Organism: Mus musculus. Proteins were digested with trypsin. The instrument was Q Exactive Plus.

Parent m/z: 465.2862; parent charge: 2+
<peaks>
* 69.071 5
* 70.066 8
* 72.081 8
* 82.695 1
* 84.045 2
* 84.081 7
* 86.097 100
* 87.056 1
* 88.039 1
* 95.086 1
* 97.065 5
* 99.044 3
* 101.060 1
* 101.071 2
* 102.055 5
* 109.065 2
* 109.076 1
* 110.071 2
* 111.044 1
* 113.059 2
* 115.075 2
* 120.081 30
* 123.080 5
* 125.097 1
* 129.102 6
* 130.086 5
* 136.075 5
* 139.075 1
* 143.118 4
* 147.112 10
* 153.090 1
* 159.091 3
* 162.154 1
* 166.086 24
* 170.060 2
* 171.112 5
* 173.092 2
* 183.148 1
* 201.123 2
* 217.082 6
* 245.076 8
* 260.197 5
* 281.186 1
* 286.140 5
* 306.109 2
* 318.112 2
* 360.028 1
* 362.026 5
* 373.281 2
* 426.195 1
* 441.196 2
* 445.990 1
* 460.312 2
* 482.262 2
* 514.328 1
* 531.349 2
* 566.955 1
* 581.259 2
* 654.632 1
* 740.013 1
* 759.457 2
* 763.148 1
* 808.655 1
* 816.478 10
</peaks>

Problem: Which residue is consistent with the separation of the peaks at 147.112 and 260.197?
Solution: Gap 113.085: leucine or isoleucine (L/I), residue mass 113.084.

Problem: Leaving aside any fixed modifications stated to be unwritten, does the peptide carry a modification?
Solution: No, none.

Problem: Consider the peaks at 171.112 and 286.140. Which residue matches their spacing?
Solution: Subtraction gives 115.028, which matches the residue mass of aspartate (D) (115.027).

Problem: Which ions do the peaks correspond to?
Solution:
  84.081 immonium K-NH3
  86.097 immonium L/I
  88.039 immonium D
  129.102 y1-H2O
  130.086 y1-NH3
  143.118 a2
  147.112 y1
  171.112 b2
  201.123 internal SI
  260.197 y2
  286.140 b3
  373.281 y3
  460.312 y4
  514.328 y5-NH3
  531.349 y5
  759.457 y7
  816.478 y8

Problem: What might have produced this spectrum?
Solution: IGDLASILK - near certain, 99%

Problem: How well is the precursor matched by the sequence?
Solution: Calc. m/z 465.2869, error -1.6 ppm.